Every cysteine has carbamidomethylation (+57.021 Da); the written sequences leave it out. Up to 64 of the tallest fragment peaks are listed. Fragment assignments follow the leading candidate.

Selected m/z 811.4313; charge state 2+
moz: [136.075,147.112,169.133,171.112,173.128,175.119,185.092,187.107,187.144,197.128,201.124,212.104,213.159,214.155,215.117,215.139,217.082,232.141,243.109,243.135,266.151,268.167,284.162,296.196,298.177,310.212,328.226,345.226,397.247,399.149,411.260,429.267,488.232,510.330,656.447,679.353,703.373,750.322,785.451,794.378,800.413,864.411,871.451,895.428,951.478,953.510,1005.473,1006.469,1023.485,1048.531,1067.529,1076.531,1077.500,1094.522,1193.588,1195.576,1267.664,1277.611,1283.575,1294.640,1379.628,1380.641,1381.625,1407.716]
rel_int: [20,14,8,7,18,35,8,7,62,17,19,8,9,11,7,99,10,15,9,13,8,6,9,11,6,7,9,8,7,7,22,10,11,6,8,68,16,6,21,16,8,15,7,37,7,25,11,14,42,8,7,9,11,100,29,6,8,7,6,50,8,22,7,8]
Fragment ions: {"y1+ +R": 175.119, "y2+ +G": 232.141, "y3+ +L": 345.226, "y6+ +GNY": 679.353, "y7+ +D": 794.378, "y8+ +T": 895.428, "y9+ +Q": 1023.485, "y10+ +A": 1094.522, "y11+ +V": 1193.588, "y12+ +T": 1294.640, "y13+ +I": 1407.716, "b2+ +TL": 215.139, "b3+ +I": 328.226, "b4+ +T": 429.267, "y2-NH3+": 215.117, "y9-H2O+": 1005.473, "y9-NH3+": 1006.469, "y10-NH3+": 1077.500, "y12-NH3+": 1277.611, "b2-H2O+": 197.128, "b3-H2O+": 310.212, "b4-H2O+": 411.260, "b5-H2O+": 510.330, "a2+": 187.144, "int VA": 171.112, "int TV-CO": 173.128, "int TV": 201.124, "int TD": 217.082, "immonium Y": 136.075}
Suggested sequence: TLITVAQTDGNYLGR (99%)
PTMs: none
Chemical formula: C70H116N20O24
Calculated monoisotopic mass: 1620.8471 Da
Precursor error: +0.6 ppm
Matched intensity: 69%
Bonds covered: 11 of 14
Precursor neutral mass: 1620.848 Da
Order not shown by the fragments: T1-L2, G10-Y12

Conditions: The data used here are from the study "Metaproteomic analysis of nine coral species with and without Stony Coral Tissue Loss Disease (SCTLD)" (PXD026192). Experimental condition: organism: Dichocoenia stokesii; material: coral nubbin (tissue with skeleton). The enzyme used for digestion was trypsin. Instrument for these spectra: Orbitrap Fusion Lumos.